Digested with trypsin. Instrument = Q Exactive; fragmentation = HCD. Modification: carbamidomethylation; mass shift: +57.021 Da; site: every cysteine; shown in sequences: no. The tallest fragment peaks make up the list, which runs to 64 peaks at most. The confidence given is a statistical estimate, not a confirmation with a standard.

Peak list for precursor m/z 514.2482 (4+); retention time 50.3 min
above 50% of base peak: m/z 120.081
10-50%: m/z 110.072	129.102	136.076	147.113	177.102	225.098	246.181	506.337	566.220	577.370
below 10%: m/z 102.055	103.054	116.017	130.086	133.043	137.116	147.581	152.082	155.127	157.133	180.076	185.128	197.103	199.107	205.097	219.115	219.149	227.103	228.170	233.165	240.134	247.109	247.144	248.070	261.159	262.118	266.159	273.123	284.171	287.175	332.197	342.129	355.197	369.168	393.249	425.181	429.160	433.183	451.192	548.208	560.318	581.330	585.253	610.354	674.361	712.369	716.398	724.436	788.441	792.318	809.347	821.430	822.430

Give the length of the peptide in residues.
Number of residues: 17.

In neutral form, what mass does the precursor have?
That works out to 2052.964 Da: (m/z − 1.00728) × 4.

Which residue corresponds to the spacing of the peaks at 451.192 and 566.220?
For a gap of 115.028, the match is aspartate (D), with residue mass 115.027.

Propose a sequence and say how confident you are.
{"HSPEDPEKYSCFALFVK": "very strong, 99%"}

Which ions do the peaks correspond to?
102.055 is immonium E; 110.072 is immonium H; 120.081 is immonium F; 129.102 is y1-H2O; 130.086 is y1-NH3; 133.043 is immonium C(cam); 136.076 is immonium Y; 147.113 is y1; 157.133 is internal AL-CO; 185.128 is internal AL; 197.103 is a2; 199.107 is internal PE-CO; 219.149 is internal FV-CO; 225.098 is b2; 227.103 is internal PE; 228.170 is y2-H2O; 233.165 is internal LF-CO; 246.181 is y2; 247.144 is internal FV; 248.070 is internal SC; 261.159 is internal LF; 332.197 is internal FAL; 342.129 is internal PED; 355.197 is internal PEK; 393.249 is y3; 429.160 is internal SPED; 433.183 is b4-H2O; 451.192 is b4; 506.337 is y4; 548.208 is b5-H2O; 566.220 is b5; 577.370 is y5; 724.436 is y6; 792.318 is b7

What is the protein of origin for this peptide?
DNA-dependent protein kinase catalytic subunit (PRKDC, P78527), residues 693 to 709.

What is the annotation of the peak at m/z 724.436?
The peak at m/z 724.436 comes from y6, that is, the last 6 residues (FALFVK), charge 1+.

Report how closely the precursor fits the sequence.
A theoretical m/z of 514.2477 puts the error at +1.1 ppm.

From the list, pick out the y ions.
y1, y2, y3, y4, y5 and y6.